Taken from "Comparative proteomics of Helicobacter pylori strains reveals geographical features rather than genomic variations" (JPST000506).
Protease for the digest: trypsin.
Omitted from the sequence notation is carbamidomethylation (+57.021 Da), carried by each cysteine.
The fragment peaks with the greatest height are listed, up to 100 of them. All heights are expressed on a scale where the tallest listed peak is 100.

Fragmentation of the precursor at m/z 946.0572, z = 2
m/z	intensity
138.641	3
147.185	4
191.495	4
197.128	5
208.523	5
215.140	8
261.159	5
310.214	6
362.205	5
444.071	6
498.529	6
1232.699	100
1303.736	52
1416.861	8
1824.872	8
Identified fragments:
1232.699 → y11
1303.736 → y12 +A
215.140 → b2 +IT
197.128 → b2-H2O
310.214 → b3-H2O
261.159 → int(LF)
362.205 → int(TLF)
Possible peptides:
1) ITLFLAPSIALLSQTFR (prob. 0.60)
Neutral mass: 1890.100 Da